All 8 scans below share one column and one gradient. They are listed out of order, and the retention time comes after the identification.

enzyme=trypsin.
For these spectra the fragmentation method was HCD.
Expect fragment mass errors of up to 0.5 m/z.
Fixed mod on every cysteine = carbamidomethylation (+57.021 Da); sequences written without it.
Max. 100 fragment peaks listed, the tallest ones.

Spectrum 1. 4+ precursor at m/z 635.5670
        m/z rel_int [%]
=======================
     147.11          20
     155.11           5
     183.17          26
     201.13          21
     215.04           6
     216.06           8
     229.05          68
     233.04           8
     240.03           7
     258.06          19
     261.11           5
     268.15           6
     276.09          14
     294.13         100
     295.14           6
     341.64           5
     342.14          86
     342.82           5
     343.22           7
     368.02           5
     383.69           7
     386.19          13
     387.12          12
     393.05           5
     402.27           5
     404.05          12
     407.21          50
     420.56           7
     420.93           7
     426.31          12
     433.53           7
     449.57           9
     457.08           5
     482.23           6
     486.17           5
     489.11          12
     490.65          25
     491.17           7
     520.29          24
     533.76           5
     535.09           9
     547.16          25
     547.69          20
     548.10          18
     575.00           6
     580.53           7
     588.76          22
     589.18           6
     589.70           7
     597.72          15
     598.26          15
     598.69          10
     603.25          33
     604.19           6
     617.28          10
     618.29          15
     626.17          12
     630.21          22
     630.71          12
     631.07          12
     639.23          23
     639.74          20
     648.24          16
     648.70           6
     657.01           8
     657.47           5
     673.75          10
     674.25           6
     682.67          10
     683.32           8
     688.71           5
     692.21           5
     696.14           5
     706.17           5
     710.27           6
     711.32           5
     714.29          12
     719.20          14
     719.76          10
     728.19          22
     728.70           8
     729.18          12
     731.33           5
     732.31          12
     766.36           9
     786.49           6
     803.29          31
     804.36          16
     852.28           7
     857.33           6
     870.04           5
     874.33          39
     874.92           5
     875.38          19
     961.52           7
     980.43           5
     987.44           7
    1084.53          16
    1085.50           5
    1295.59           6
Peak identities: y1 (147.11); y2 (276.09); y3 (404.05); y5 (603.25); y6 (732.31); y7 (803.29); y7(2+) (402.27); y8 (874.33); y9 (987.44); y10 (1084.53); y12(2+) (673.75); b2 (216.06); b4 (386.19); b5(2+) (229.05); b8 (766.36); b8(2+) (383.69); b10 (980.43); b10(2+) (490.65); b11(2+) (547.16); b12(2+) (597.72); b13 (1295.59); b13(2+) (648.24); b14(2+) (728.19); y6-18 (714.29); y8-17 (857.33); b12-18(2+) (588.76); y2-18 or b6(2+) (258.06); b13-17(2+) or b13-18(2+) (639.74); b14-17(2+) or b14-18(2+) (719.76); y5 iso1 (604.19); y7 iso1 (804.36); y10 iso1 (1085.50)
Candidate: KSAVAGDHVDLTTCPLAAEAQQEK, 0.99
tR = 46.2 min

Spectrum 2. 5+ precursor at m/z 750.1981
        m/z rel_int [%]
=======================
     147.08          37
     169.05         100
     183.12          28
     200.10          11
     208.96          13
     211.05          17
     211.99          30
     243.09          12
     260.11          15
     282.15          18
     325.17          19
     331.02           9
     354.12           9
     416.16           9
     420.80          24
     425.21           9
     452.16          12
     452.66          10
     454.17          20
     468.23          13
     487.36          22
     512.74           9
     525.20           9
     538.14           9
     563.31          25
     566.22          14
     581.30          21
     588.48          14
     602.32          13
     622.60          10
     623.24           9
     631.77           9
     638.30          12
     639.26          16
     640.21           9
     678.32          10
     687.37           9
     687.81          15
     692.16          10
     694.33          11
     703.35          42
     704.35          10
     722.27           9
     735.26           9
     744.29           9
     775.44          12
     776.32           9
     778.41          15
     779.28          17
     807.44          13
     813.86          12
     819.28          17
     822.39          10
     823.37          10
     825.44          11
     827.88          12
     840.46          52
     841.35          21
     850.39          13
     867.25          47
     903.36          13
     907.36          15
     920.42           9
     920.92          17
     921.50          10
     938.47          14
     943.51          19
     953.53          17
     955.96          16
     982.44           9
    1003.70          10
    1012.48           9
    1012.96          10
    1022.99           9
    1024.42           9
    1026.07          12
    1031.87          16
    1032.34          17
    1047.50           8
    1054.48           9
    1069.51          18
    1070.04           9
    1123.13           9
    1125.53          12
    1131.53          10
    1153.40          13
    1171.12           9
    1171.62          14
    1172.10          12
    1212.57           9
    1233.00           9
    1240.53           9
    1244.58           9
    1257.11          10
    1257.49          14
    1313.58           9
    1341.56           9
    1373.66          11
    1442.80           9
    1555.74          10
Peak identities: y1 (147.08); y2 (260.11); y4 (487.36); y5 (602.32); y6 (703.35); y7 (840.46); y7(2+) (420.80); y8 (953.53); y9 (1024.42); y9(2+) (512.74); y10 (1125.53); y10(2+) (563.31); y11 (1240.53); y12 (1341.56); y13 (1442.80); y14 (1555.74); b2 (169.05); b3 (282.15); b15(2+) (827.88); a8 or y14(2+) (778.41); y7-18 or y22(3+) (822.39); y6 iso1 (704.35); y7 iso1 (841.35)
Candidate: APLPNLEALHQVEIELSEHALTTDTAIHTDNLLK, 0.99
tR = 89.1 min

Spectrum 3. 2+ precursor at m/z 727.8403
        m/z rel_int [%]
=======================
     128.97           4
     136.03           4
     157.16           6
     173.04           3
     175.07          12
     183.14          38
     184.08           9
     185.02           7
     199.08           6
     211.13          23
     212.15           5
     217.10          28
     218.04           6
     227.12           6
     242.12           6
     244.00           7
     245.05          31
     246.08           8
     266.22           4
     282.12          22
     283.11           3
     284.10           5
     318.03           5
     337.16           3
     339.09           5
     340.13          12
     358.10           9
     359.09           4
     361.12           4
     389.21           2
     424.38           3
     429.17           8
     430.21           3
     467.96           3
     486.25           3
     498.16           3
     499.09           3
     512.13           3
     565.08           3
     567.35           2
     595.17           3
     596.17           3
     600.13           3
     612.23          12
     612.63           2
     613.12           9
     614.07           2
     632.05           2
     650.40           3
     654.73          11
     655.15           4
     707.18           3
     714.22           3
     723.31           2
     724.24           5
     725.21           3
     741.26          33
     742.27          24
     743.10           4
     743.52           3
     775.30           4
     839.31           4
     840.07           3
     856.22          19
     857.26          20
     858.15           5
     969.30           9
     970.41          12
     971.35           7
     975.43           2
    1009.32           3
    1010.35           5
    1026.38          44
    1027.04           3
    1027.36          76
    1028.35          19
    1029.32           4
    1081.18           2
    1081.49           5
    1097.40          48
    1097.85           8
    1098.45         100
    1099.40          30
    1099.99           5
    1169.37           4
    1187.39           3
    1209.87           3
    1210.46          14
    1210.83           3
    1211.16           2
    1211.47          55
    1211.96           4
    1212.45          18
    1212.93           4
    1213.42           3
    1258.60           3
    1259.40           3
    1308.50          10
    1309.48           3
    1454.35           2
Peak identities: y1 (175.07); y3 (498.16); y4 (612.23); y5 (741.26); y6 (856.22); y7 (969.30); y8 (1026.38); y9 (1097.40); y10 (1210.46); y11(2+) (654.73); b2 (245.05); b3 (358.10); b4 (429.17); b5 (486.25); b7 (714.22); y2-17 (318.03); y4-17 (595.17); y5-18 (723.31); y5-17 (724.24); y6-17 (839.31); y8-17 (1009.32); b2-18 (227.12); b3-18 (340.13); a2 (217.10); immonium Y (136.03); b4 iso1 (430.21); y5-17 iso1 (725.21)
Candidate: FPLAGLDENYCR, 0.99
tR = 56.7 min

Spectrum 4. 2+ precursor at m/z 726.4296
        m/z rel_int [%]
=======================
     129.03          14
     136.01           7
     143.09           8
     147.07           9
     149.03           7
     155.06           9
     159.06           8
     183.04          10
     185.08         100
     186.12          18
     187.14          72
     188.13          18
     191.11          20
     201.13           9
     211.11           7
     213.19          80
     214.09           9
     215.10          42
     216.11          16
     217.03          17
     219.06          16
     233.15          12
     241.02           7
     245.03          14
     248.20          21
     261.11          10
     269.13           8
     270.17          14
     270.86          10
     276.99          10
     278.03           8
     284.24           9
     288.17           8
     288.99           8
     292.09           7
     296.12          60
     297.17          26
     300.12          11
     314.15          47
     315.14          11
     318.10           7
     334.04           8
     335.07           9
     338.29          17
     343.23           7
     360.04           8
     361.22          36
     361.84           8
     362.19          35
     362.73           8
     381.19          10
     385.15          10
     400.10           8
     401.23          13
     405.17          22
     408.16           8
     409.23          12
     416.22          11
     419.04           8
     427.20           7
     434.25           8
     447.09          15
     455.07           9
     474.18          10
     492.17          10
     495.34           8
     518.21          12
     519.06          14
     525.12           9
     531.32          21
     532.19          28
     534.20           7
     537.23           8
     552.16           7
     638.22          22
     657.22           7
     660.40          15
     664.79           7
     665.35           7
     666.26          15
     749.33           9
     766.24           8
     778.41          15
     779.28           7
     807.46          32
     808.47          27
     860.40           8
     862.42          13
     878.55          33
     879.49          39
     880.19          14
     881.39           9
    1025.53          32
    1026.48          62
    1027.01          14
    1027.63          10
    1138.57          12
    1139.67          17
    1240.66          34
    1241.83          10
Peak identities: y1 (147.07); y2 (248.20); y3 (361.22); y4 (474.18); y5 (531.32); y6 (660.40); y7 (807.46); y8 (878.55); y9 (1025.53); y10 (1138.57); b2 (213.19); b3 (314.15); b4 (427.20); y1-18 (129.03); y3-18 (343.23); b3-18 (296.12); b4-18 (409.23); a2 (185.08)
Candidate: IVTIFAFEGILTK, 0.99
tR = 91.8 min

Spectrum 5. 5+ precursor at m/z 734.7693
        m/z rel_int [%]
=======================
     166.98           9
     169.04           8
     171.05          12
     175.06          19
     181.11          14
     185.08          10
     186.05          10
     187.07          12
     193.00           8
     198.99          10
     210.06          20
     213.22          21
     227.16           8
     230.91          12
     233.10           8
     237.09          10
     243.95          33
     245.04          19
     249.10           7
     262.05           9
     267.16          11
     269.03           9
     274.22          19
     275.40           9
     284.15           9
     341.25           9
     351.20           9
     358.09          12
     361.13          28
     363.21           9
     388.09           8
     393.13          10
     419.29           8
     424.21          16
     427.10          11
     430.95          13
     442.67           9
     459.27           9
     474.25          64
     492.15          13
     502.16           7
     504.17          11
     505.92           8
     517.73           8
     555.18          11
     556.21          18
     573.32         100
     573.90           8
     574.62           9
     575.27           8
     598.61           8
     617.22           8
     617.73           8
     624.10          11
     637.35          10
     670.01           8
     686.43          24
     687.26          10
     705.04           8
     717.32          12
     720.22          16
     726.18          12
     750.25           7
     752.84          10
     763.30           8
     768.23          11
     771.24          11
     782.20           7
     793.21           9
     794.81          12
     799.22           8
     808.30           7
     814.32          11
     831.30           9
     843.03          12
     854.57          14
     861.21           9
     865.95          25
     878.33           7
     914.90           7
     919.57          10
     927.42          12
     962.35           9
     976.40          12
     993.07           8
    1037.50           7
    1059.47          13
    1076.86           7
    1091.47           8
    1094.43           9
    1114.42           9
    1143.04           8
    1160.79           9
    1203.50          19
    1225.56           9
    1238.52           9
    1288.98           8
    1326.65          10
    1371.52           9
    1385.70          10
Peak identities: y1 (175.06); y2 (262.05); y3 (361.13); y3(2+) (181.11); y4 (474.25); y5 (573.32); y6 (686.43); y9 (1091.47); y10 (1238.52); y27(3+) (1076.86); y29(3+) (1143.04); b2 (243.95); b3 (341.25); b5 (555.18); b7 (799.22); b9 (1059.47); b7-17 (782.20); y6 iso1 (687.26)
Candidate: DQPTIDEIFQDLDTNKDKEVSFEEFIVLVSR, 0.99
tR = 103.4 min

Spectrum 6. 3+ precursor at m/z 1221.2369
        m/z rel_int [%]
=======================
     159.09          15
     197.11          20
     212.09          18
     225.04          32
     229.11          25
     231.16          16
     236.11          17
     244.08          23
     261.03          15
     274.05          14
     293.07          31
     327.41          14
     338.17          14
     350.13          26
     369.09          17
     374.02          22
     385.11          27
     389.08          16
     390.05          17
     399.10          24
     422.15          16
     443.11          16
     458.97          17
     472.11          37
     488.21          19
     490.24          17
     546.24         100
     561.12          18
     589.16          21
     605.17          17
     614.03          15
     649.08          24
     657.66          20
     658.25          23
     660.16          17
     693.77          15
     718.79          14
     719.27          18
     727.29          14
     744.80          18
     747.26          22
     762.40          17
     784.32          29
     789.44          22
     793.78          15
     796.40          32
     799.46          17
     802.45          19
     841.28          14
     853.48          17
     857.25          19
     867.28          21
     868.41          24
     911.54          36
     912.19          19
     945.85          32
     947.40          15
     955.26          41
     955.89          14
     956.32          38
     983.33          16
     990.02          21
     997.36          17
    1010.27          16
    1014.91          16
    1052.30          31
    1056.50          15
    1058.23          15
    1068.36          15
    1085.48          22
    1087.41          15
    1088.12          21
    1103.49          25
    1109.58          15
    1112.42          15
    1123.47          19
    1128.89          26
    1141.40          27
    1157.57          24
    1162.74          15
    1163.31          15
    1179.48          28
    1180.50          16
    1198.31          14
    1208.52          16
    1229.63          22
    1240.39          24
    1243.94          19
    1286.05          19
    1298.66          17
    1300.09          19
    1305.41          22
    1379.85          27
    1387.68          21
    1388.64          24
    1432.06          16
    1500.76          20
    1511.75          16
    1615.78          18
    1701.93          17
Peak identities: y6 (546.24); y8 (796.40); y9 (911.54); y11 (1157.57); y13 (1387.68); y14 (1500.76); y15 (1615.78); y26(2+) (1432.06); b2 (225.04); b3 (385.11); b4 (472.11); b10 (1141.40); b14 (1511.75); b18-18(2+) (1014.91); b21-18(2+) (1179.48); b9 or y26(3+) (955.26); immonium W (159.09)
Candidate: SHCSPETGVWVTLGCEVFDITEFVDIHPGGTSK, 0.99
tR = 101.7 min

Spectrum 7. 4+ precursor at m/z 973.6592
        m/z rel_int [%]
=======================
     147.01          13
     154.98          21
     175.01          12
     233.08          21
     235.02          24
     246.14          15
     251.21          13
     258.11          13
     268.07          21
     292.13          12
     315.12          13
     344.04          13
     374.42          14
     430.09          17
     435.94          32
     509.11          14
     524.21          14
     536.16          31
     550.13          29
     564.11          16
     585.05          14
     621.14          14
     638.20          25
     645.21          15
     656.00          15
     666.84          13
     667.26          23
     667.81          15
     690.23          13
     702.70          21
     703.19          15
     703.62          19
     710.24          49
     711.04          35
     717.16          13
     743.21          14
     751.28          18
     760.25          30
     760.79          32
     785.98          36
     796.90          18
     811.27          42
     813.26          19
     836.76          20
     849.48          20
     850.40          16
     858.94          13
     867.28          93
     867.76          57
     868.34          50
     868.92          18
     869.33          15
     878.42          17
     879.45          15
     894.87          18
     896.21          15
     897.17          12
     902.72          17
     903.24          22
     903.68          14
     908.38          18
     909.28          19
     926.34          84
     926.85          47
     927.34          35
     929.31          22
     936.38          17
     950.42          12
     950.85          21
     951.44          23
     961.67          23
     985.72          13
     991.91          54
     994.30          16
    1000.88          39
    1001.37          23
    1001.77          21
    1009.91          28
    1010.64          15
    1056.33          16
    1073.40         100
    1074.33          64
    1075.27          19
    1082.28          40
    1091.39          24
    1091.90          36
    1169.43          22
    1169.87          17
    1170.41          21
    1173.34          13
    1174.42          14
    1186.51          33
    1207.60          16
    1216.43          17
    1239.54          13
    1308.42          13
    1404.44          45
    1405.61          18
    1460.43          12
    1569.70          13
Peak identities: y1 (147.01); y4 (550.13); y5 (710.24); y6 (811.27); y7 (926.34); y8 (1073.40); y9 (1186.51); y11 (1460.43); b9 (936.38); b14(2+) (760.79); b16(2+) (867.28); b20(2+) (1091.90); b21(2+) (1173.34); b22(2+) (1216.43); y2-18 (258.11); y7-17 (909.28); y8-17 (1056.33); y9-17 (1169.43); b18-18(2+) (950.42); b19(2+) or y25(3+) (1009.91); b22-18(2+) or b11-17 (1207.60); y8 iso1 (1074.33)
Candidate: LTDPHGPFAQCHSAVDPSTYYSNCLFDTCNCEK, 0.99
tR = 61.5 min

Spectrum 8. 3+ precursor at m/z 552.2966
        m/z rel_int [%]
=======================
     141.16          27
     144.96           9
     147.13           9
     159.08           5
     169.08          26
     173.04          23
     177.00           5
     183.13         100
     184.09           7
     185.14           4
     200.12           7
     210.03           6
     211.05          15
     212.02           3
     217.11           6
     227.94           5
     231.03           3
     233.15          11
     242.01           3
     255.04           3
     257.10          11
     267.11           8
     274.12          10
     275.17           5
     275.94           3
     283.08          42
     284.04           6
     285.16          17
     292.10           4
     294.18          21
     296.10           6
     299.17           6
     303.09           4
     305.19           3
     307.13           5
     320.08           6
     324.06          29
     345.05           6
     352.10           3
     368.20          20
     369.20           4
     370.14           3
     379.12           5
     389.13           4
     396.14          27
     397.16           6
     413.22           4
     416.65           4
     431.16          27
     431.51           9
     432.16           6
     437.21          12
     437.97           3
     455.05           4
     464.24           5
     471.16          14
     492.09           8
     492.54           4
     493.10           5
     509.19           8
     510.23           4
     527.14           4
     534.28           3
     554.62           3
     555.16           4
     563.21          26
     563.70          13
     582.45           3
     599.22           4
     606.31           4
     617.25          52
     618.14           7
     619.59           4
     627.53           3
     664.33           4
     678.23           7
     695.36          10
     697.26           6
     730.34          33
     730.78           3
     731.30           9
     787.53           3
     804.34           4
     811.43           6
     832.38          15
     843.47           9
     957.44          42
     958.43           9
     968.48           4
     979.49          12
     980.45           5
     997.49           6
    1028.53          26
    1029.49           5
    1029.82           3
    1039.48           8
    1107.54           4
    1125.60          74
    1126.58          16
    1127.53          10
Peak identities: y1 (147.13); y2 (294.18); y3 (431.16); y4 (617.25); y5 (730.34); y6 (843.47); y7 (957.44); y8 (1028.53); y9 (1125.60); y9(2+) (563.21); b2 (173.04); b3 (320.08); a2 (144.96); a3 (292.10); immonium W (159.08); y4 iso1 (618.14); y7 iso1 (958.43); y8 iso1 (1029.49); y9 iso1 (1126.58)
Candidate: DGFPIPANIIWHFK, 0.99
tR = 85.4 min